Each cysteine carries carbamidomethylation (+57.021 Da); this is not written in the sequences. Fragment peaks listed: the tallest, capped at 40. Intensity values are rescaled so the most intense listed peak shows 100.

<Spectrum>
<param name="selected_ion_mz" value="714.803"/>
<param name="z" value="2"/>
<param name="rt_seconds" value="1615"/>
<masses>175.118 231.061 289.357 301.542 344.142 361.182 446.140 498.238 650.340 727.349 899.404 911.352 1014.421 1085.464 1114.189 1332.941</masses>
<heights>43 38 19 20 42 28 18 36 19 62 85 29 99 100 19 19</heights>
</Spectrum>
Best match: DDIADGDTQHADR, very strong
Formula: C55H85N19O26 | Monoisotopic mass: 1427.5913 Da | Intensity explained: 79% | From protein: Phytoene synthase (crtB, Q1LFR0) | Position in protein: 50-62 | Organism: Cupriavidus metallidurans | Observed mass: 1427.591 Da | Termini: one end was not made by the enzyme | Residues the ladder does not order: G6-D7, T8-Q9, A11-D12
Annotation: 175.118 is y1, 231.061 is b2, 344.142 is b3, 361.182 is y3, 498.238 is y4, 727.349 is y6, 899.404 is y8, 1014.421 is y9, 1085.464 is y10

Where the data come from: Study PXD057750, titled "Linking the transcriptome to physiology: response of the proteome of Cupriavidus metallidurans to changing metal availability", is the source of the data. This one is from Cupriavidus metallidurans CH34. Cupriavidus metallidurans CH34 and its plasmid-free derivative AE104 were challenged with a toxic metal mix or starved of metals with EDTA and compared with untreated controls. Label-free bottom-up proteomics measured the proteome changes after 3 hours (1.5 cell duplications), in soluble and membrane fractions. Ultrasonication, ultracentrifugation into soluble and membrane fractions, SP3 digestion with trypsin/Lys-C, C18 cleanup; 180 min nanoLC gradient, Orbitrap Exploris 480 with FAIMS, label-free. Experimental condition: medium: Tris-buffered mineral salt medium with sodium gluconate. Enzyme: trypsin. Setup: Orbitrap Exploris 480, HCD.